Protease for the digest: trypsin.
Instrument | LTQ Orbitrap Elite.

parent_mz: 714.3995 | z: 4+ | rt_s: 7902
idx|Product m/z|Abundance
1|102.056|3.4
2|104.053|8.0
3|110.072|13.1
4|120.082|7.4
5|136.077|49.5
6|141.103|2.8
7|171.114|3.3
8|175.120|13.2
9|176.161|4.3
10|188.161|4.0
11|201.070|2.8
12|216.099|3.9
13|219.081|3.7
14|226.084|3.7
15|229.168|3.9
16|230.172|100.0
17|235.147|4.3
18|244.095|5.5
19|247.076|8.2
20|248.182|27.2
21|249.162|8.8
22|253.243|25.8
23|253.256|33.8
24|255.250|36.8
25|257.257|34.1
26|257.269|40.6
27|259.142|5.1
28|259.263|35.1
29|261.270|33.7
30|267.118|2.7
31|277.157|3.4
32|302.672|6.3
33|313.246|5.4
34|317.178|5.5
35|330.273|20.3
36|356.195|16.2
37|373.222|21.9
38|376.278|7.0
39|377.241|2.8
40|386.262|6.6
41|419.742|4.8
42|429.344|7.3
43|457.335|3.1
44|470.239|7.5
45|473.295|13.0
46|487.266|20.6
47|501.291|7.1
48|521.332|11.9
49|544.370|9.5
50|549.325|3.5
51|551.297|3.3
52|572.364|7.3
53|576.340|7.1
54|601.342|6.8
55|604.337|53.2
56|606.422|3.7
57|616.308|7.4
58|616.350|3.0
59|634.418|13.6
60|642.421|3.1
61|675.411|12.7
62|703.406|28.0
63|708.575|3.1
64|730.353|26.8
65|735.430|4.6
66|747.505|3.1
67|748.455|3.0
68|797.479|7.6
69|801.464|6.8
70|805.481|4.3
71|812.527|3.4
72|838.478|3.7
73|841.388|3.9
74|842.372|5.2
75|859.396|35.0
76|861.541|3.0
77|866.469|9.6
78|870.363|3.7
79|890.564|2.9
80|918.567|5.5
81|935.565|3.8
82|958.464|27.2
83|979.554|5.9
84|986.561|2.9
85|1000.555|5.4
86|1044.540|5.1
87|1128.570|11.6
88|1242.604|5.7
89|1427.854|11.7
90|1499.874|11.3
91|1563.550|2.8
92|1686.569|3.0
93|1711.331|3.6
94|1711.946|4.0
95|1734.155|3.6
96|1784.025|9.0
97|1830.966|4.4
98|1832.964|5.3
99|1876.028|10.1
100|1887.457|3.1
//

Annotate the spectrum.
y1 +R 175.120
y3 +PT 373.222
y4 +N 487.266
y5 +E 616.308
y6 +N 730.353
y7 +E 859.396
y8 +V 958.464
y10 +GL 1128.570
y11 +N 1242.604
y14 +YK(+229.16)L 1876.028
b2 +MD 247.076
b3 +K(+229.16) 604.337
b3 2+ 302.672
b4 +V 703.406
b5 +Y 866.469
b6 +L 979.554
b8 +YK(+229.16) 1499.874
b10 3+ +LN 576.340
b11 +G 1784.025
y2-NH3 259.142
y3-NH3 356.195
y4-NH3 470.239
y7-H2O 841.388
y7-NH3 842.372
a2 219.081
a4 675.411
a5 838.478
int DK(+229.16)V 572.364
int LYK(+229.16) 634.418
int K(+229.16)LNG 642.421
int DK(+229.16)VY 735.430
int LYK(+229.16)L 747.505
int YK(+229.16)LN 748.455
int YLYK(+229.16) 797.479
immonium E 102.056
immonium M 104.053
immonium Y 136.077
tag ion 230.172

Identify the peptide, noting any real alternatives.
* MDK(+229.16)VYLYK(+229.16)LNGLVENENPTR 99%